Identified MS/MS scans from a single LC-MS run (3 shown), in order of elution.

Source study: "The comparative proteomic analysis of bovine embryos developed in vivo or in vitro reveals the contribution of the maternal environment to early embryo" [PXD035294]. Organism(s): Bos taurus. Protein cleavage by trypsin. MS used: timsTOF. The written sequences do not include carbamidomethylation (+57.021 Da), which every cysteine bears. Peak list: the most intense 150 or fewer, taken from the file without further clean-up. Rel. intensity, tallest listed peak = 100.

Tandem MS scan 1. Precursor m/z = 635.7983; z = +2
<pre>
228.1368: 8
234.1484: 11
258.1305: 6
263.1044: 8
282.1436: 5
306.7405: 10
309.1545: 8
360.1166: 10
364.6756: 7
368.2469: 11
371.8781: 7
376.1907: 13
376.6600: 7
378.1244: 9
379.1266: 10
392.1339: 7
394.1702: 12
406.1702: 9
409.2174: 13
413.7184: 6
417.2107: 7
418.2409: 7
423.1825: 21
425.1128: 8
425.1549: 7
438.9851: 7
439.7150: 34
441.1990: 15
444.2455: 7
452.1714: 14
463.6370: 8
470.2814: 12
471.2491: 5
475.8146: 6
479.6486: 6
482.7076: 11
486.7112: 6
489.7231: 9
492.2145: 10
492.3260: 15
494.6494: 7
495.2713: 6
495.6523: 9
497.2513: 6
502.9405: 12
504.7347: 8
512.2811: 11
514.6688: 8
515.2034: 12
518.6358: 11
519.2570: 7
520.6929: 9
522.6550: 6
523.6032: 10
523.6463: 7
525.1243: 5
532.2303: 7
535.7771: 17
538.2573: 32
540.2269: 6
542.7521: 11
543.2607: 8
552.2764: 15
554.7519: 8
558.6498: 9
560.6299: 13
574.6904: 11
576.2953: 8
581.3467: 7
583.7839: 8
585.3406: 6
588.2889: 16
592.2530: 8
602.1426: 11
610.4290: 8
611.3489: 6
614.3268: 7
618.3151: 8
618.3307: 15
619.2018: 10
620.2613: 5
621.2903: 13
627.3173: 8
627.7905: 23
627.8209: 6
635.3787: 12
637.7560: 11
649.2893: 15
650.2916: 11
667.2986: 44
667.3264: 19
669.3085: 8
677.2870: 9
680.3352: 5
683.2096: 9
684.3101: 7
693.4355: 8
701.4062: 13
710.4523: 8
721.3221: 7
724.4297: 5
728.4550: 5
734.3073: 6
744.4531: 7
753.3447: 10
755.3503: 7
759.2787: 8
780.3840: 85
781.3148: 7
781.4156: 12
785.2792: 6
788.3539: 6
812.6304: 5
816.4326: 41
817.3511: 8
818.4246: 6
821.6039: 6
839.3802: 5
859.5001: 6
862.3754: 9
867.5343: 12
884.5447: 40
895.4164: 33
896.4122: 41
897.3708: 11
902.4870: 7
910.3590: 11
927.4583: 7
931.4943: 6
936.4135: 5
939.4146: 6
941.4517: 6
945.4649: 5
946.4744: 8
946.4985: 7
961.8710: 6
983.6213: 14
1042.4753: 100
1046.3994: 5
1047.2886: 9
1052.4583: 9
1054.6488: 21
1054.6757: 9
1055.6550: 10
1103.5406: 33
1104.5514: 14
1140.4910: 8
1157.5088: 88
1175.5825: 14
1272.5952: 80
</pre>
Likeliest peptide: IDFDLEEYAR
Estimated confidence: 99%
Assigned peaks: 409.22 is y3; 538.26 is y4; 667.30 is y5; 780.38 is y6; 895.42 is y7; 1042.48 is y8; 1157.51 is y9; 376.19 is b3; 862.38 is b7; 649.29 is y5-H2O; 1140.49 is y9-NH3; 378.12 is internal DFD; 650.29 is y5-H2O 13C

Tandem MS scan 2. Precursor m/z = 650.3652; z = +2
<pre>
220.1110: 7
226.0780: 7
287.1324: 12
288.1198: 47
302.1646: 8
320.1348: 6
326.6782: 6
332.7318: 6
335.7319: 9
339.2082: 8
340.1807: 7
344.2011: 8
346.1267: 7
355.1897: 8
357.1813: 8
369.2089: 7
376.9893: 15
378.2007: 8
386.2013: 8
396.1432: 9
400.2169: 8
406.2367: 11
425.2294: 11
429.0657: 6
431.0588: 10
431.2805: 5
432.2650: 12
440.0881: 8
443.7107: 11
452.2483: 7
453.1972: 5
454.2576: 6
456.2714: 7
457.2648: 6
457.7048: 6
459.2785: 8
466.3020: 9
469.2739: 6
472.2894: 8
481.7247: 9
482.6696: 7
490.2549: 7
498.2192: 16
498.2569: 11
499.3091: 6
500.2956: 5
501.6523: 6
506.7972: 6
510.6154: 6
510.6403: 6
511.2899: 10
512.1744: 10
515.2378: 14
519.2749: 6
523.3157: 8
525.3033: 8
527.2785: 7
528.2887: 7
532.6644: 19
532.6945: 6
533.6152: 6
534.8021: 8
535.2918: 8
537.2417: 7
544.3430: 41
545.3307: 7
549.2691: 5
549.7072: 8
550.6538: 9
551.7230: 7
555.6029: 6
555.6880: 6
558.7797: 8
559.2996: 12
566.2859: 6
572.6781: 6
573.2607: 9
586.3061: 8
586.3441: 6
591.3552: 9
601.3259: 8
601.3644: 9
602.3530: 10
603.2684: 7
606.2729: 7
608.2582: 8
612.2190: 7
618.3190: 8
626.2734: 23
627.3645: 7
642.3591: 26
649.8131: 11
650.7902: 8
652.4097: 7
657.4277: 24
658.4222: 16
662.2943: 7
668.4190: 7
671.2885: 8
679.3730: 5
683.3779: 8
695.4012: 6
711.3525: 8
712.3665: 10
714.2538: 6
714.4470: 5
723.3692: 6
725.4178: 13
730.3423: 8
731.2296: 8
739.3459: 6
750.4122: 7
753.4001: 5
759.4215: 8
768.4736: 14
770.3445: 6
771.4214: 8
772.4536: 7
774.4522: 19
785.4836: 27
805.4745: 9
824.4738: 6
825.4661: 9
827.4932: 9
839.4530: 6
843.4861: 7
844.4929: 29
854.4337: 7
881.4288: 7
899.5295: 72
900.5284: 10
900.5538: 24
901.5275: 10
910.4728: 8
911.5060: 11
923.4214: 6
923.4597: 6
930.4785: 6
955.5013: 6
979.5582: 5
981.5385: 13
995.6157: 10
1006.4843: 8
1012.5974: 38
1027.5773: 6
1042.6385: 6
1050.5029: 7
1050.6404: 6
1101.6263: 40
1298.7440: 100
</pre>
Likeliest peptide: TGELNQLLNAVK
Estimated confidence: 90%
Assigned peaks: 544.34 is y5; 657.43 is y6; 785.48 is y7; 899.53 is y8; 1012.60 is y9; 288.12 is b3; 515.24 is b5; 498.22 is b5-NH3; 626.27 is b6-NH3; 739.35 is b7-NH3; 469.27 is internal LNQL; 900.53 is y8 13C; 901.53 is y8 13C2

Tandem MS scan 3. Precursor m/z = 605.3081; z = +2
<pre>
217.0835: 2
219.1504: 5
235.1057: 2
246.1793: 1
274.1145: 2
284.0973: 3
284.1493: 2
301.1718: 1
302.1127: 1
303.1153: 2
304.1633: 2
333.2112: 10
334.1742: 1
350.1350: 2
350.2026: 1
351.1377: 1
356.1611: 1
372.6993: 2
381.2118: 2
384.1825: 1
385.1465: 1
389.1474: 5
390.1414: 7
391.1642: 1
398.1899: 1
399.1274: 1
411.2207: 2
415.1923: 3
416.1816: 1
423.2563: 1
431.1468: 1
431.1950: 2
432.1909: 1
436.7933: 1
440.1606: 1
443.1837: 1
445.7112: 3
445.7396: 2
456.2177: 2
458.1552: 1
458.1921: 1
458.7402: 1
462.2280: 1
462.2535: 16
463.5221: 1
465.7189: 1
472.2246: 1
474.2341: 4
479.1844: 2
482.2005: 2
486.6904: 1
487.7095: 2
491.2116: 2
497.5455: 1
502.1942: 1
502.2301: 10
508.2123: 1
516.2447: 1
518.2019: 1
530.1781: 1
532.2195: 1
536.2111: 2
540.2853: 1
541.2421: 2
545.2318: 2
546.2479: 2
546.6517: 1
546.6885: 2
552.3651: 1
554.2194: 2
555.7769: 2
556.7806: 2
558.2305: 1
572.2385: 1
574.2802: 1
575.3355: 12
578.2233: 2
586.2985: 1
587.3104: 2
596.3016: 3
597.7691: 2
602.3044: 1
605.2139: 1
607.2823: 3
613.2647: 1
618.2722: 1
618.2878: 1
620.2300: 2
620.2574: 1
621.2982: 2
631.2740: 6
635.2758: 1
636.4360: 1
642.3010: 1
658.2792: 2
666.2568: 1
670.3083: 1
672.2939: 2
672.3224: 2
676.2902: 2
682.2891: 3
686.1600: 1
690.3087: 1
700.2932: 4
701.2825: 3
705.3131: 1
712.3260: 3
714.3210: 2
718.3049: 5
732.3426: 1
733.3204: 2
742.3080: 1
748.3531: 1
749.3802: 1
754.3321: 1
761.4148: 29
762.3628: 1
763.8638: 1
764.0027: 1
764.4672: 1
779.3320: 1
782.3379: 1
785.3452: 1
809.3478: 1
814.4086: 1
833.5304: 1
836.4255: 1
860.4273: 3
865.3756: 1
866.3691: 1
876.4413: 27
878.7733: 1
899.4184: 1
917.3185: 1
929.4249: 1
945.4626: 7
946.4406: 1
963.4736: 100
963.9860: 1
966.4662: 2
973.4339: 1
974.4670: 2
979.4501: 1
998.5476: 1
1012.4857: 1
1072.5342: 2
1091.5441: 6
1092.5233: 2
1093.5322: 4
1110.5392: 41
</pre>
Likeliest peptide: VFSDWLESVK
Estimated confidence: 99%
Assigned peaks: 246.18 is y2; 333.21 is y3; 462.25 is y4; 575.34 is y5; 761.41 is y6; 381.21 is y6^2+; 876.44 is y7; 963.47 is y8; 1110.54 is y9; 555.78 is y9^2+; 334.17 is b3; 635.28 is b5; 372.70 is y6-NH3^2+; 945.46 is y8-H2O; 1092.52 is y9-H2O; 219.15 is a2; 607.28 is a5; 596.30 is parent-H2O^2+; 235.11 is internal FS; 274.11 is internal DW-CO; 302.11 is internal DW; 350.14 is internal FSD; 415.19 is internal DWL; 502.23 is internal SDWL; 516.24 is internal WLES; 536.21 is internal FSDW